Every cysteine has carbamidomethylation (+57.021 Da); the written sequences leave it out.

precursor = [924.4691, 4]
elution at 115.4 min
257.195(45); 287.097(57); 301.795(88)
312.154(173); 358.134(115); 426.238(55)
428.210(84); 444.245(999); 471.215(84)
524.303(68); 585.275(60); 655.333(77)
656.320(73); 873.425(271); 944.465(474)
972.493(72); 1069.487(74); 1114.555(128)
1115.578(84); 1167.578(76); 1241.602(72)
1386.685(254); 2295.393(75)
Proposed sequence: DGNAINAAVQNVVDLYGAPDVLVNSAGIADSNIPAEK 90%
Modifications: none
Formula: C159H256N44O57
Calculated mass: 3693.8486 Da
Mass error: -0.4 ppm
Matched intensity: 80%
Cleavages seen: 9 of 36
From protein: D-arabinitol 2-dehydrogenase (SMACR_06320, A0A8S8ZYX7)
Position in protein: 177-213
Stretches of unproven order: D1-N3, N6-V12, V13-V23, N24-A26, G27-I28, D30-I33, P34-K37
Explained peaks: y4 444.25, y8 873.43, y9 944.47, y11 1114.56, y14 1386.69, b3 287.10, b4 358.13, b5 471.22, b12 1167.58, y4-18 426.24, y8-18^2+ 428.21, internal PDV 312.15, internal PDVLV 524.30

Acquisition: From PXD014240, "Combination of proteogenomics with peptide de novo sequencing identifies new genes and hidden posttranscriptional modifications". organism=Sordaria macrospora. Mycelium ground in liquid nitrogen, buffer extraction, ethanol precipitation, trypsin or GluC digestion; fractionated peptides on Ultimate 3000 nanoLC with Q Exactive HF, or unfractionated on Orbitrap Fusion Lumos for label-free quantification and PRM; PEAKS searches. Sample conditions: strain: R19027 (wild type); genotype: wild type; genome: PRJNA391581; material: mycelium; time: 7 days; medium: BMM liquid medium; method: trypsin digestion, pH 8. Peptides were produced with trypsin as the protease.